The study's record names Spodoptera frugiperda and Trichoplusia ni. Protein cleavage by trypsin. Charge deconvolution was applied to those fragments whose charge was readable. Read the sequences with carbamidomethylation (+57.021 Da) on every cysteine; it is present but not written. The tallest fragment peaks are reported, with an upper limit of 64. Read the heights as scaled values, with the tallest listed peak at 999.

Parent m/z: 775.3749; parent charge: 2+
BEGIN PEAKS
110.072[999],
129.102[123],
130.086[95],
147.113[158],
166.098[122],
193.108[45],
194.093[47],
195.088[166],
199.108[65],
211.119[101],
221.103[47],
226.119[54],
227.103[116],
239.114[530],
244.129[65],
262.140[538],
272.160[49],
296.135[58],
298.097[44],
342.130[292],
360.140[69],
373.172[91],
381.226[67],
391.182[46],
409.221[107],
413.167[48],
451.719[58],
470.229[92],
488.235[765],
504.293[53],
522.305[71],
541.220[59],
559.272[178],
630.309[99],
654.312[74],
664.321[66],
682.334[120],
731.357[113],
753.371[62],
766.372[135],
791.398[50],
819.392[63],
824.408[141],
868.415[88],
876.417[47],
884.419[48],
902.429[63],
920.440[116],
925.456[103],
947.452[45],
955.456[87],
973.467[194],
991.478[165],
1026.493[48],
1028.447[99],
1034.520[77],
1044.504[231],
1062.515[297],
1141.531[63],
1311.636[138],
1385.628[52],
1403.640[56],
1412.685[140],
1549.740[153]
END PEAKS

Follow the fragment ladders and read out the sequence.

The precursor is at m/z 775.3749, its charge is 2+, and its neutral mass is 1548.735 Da.

From a start of water plus a proton (19.018), the y ions read from the C-terminal end:
y1 147.113: +128.095 = K
y2 262.140: +115.027 = D
y3 391.182: +129.042 = E
y4 488.235: +97.053 = P
y5 559.272: +71.037 = A
y6 630.309: +71.037 = A
y7 731.357: +101.048 = T
y8 868.415: +137.058 = H
y9 1028.447: +160.032 = C(+57.02)
y10 1141.531: +113.084 = L/I
y12 1311.636: +170.105 = a gap, perhaps A + V, or G + L/I
y13 1412.685: +101.049 = T
Step from the last y ion to MH+: 137.06 = H

b series, N-terminal end first, starting from the mass of a proton (1.007):
b2 239.114: +238.107 = a gap, perhaps H + T
b3 296.135: +57.021 = G
b4 409.221: +113.086 = L/I
b5 522.305: +113.084 = L/I
b6 682.334: +160.029 = C(+57.02)
b7 819.392: +137.058 = H
b8 920.440: +101.048 = T
b9 991.478: +71.038 = A
b10 1062.515: +71.037 = A
b? 1403.640: +341.125 = residues left unassigned
Spacing between the final b ion and MH+ minus water: 128.09 = K

Result: HTGLLCHTAAPEDK, 1548.735 Da (calculated). These steps cannot tell L from I.

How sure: 99%
Explained peaks: 147.113 y1, 262.140 y2, 391.182 y3, 488.235 y4, 559.272 y5, 630.309 y6, 731.357 y7, 868.415 y8, 1028.447 y9, 1141.531 y10, 1311.636 y12, 1412.685 y13, 239.114 b2, 296.135 b3, 409.221 b4, 522.305 b5, 682.334 b6, 819.392 b7, 920.440 b8, 991.478 b9, 1062.515 b10, 1403.640 b13, 129.102 y1-H2O, 130.086 y1-NH3, 244.129 y2-H2O, 373.172 y3-H2O, 470.229 y4-H2O, 221.103 b2-H2O, 504.293 b5-H2O, 664.321 b6-H2O, 902.429 b8-H2O, 451.719 b8-H2O++, 973.467 b9-H2O, 1044.504 b10-H2O, 1385.628 b13-H2O, 211.119 a2, 381.226 a4, 791.398 a7, 1034.520 a10, 766.372 p-H2O++, 1549.740 p, 199.108 internal-PE-CO, 227.103 internal-PE, 272.160 internal-TGL, 298.097 internal-CH, 342.130 internal-PED, 413.167 internal-APED, 110.072 imm. H